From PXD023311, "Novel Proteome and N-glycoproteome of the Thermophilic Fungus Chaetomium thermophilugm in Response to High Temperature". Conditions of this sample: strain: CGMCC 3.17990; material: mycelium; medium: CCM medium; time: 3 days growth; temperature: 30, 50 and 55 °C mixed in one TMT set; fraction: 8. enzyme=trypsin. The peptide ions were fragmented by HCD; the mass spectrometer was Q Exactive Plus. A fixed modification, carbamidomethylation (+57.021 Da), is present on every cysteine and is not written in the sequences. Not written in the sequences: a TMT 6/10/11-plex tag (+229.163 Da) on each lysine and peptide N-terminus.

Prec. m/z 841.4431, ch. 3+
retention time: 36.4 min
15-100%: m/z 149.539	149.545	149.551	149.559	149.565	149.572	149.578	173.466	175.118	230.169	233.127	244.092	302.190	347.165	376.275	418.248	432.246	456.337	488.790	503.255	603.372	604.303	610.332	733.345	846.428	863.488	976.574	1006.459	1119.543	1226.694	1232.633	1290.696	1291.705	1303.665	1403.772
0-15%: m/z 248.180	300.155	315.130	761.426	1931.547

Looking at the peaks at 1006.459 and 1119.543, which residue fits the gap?
The observed gap, 113.084, agrees with the residue mass of leucine or isoleucine (L/I), 113.084.

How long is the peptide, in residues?
Length: 20 residues.

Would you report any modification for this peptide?
The answer is yes: oxidation on M3.

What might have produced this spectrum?
ILM[+15.9949]PYINEAIICLETGVGDR 0.99

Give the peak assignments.
* 175.118 = y1
* 347.165 = y3
* 503.255 = y5
* 604.303 = y6
* 733.345 = y7
* 846.428 = y8
* 1006.459 = y9
* 1119.543 = y10
* 1232.633 = y11
* 1303.665 = y12
* 456.337 = b2
* 603.372 = b3
* 863.488 = b5
* 976.574 = b6
* 1290.696 = b9
* 1403.772 = b10
* 1226.694 = b9-CH4SO
* 244.092 = int(NE)
* 315.130 = int(NEA)
* 230.169 = tag ion
* 1291.705 = b9+i

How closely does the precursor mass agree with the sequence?
Calculated m/z 841.4447 implies an error of -1.9 ppm.

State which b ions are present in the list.
b2, b3, b5, b6, b9 and b10.

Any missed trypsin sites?
No.